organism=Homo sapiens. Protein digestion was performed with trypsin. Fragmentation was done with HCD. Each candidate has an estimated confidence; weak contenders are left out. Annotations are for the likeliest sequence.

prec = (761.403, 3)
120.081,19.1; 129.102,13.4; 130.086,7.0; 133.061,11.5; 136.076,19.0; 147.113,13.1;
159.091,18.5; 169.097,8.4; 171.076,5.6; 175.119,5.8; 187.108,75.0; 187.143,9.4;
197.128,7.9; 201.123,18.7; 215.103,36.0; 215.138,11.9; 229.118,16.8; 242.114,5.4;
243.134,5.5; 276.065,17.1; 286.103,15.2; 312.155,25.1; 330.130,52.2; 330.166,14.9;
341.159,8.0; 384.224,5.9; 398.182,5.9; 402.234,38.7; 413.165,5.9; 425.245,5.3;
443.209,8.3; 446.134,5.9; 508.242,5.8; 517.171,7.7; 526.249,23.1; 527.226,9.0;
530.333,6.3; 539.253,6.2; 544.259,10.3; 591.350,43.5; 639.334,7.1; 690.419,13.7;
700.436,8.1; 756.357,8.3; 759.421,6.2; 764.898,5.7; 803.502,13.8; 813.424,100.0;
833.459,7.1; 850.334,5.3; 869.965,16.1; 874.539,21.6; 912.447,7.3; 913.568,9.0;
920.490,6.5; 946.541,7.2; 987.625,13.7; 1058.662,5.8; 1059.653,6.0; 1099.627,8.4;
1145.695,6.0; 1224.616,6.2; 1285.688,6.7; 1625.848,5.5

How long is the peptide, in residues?
Peptide length = 22 residues.

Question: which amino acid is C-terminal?
Residue: lysine (K).

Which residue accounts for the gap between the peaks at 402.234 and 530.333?
A gap of 128.099 fits lysine (K), residue mass 128.095.

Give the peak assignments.
y1 +K (147.113) | y4 +PSA (402.234) | y5 +K (530.333) | y7 +GL (700.436) | y11 (1099.627) | y13 +GE (1285.688) | y15²⁺ +GW (764.898) | y16 +P (1625.848) | y16²⁺ (813.424) | y17²⁺ +L (869.965) | y18²⁺ +T (920.490) | b2 +DV (215.103) | b3 +D (330.130) | b4 +L (443.209) | b5 +T (544.259) | y1-H2O (129.102) | y1-NH3 (130.086) | y2-NH3 (201.123) | y4-H2O (384.224) | b5-H2O (526.249) | b6-H2O (639.334) | a2 (187.108) | internal-LT-CO (187.143) | internal-LT-H2O (197.128) | internal-LT (215.138) | internal-DL (229.118) | internal-DLT-H2O (312.155) | internal-DLT (330.166) | internal-PGW (341.159) | internal-PGWG (398.182) | internal-PGWGE (527.226) | Imm-W (159.091)

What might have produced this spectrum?
DVDLTLPGWGEWGGVGLKPSAK (confidence 99%)

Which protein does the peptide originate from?
U3 small nucleolar RNA-associated protein 14 homolog A (UTP14A, Q9BVJ6), residues 623 to 644 (shared; other genes: 1).

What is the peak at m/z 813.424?
The peak at m/z 813.424 is the ion y16²⁺, which here means the last 16 residues (PGWGEWGGVGLKPSAK), charge 2+.